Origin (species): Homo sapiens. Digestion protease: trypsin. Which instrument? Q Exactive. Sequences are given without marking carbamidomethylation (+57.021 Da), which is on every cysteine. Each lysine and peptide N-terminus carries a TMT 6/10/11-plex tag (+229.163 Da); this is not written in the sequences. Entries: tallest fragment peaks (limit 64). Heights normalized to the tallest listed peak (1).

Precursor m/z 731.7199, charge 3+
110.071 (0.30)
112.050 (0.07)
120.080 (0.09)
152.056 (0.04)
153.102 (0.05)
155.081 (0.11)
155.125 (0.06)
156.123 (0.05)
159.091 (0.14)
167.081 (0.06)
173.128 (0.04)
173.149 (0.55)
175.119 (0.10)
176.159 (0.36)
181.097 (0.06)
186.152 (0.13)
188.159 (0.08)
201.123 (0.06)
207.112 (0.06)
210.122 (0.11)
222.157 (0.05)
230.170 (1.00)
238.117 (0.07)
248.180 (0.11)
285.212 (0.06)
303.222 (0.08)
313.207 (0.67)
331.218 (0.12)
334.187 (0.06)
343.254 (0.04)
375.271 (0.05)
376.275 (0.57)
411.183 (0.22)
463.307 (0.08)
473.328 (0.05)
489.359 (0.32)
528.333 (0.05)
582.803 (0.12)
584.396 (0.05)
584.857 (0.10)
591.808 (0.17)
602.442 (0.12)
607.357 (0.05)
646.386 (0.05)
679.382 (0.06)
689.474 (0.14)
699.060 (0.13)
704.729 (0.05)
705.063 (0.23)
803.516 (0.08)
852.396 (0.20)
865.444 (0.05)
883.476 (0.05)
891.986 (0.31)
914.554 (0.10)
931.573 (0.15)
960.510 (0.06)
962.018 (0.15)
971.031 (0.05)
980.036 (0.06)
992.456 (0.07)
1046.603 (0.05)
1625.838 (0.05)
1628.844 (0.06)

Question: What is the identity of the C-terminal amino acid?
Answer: Lysine, written K.

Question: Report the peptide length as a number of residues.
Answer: 14 residues.

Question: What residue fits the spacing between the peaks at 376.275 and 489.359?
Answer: The gap is 113.084, which matches leucine or isoleucine (L/I), residue mass 113.084.

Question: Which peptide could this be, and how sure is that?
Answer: T(ph)PPRWAEDQNSLLK, probability 99%

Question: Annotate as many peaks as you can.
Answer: 159.091 (imm. W), 230.170 (cleaved tag), 376.275 (y1+), 411.183 (b1+), 489.359 (y2+), 582.803 (b8-H3PO4++), 602.442 (y3+), 689.474 (y4+), 699.060 (precursor-H3PO4+++), 803.516 (y5+), 883.476 (y13-NH3++), 891.986 (y13++), 914.554 (y6-NH3+), 931.573 (y6+), 1046.603 (y7+)

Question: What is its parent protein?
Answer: RanBP2-like and GRIP domain-containing protein 3 (RGPD3, A6NKT7), residues 800 to 813; it is shared, with other genes numbering 2.